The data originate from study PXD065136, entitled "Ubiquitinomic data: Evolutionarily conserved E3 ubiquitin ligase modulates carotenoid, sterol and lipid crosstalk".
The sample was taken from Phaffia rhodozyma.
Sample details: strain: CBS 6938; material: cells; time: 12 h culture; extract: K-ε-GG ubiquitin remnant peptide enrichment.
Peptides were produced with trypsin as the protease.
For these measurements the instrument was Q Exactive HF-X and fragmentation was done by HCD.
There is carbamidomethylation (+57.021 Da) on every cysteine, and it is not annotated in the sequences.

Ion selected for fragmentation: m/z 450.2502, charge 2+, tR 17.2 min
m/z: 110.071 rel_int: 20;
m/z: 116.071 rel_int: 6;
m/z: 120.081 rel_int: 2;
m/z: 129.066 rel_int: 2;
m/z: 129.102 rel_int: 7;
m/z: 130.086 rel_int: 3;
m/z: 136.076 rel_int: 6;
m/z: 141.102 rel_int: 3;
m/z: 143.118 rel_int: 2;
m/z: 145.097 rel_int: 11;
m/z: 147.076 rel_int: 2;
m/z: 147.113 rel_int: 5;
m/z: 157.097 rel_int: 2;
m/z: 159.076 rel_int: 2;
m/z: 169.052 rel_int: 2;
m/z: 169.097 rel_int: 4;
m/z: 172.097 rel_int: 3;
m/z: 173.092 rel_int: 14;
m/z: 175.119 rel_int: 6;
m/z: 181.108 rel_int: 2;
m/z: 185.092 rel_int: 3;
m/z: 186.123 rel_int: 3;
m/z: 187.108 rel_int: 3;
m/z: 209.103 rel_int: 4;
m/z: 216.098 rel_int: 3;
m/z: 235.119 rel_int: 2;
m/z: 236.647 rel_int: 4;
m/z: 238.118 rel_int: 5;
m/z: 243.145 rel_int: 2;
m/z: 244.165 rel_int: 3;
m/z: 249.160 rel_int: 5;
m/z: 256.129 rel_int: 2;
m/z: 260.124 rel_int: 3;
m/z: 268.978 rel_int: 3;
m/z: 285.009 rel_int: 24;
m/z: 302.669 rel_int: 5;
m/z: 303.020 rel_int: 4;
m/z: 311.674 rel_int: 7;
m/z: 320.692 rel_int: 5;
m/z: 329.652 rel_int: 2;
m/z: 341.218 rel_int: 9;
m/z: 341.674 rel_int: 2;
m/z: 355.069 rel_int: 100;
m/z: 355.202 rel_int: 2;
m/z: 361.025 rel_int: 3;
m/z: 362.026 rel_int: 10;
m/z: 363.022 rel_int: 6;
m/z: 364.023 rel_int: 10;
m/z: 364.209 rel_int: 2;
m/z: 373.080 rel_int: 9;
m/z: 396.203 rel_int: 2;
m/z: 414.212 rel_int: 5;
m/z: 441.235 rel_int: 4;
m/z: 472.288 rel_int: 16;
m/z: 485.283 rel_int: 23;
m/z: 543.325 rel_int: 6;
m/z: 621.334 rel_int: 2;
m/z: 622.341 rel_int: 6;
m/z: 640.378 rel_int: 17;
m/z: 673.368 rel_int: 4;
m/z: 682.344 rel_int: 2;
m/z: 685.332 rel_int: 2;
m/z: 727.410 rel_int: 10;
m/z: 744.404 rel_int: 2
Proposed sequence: TASPAPISR [98%]
Elemental formula: C38H66N12O13
Intensity explained: 23%
Bonds covered: 5 of 8
Cleavage: one end was not made by the enzyme
Residues whose order the peaks leave open: T1-A2, P6-S8
Assigned peaks:
y1	175.119
y4	472.288
y4²⁺	236.647
y5	543.325
y6	640.378
y6²⁺	320.692
y7	727.410
y7²⁺	364.209
b2	173.092
b3	260.124
y7-H2O²⁺	355.202
a2	145.097
int(ASP-H2O)	238.118
int(ASP)	256.129